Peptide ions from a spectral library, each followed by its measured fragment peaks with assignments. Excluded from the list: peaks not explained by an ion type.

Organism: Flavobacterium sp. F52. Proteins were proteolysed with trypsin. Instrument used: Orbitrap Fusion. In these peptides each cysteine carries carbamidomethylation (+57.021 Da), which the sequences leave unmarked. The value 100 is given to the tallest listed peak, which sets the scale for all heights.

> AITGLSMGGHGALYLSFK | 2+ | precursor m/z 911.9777
- 294.18(34) = y(2)
- 343.20(18) = b(4)
- 381.21(51) = y(3)
- 456.28(26) = b(5)
- 525.30(17) = b(6)-H2O
- 543.32(26) = b(6)
- 657.36(46) = y(5)
- 684.34(21) = y(13)^2
- 684.84(30) = y(13)^2 13C
- 740.89(40) = y(14)^2
- 769.39(30) = y(15)^2
- 811.42(22) = y(16)-NH3^2
- 819.91(100) = y(16)^2
- 898.50(16) = y(8)
- 903.48(18) = precursor-NH3^2
- 1053.51(23) = b(12)
How sure: very high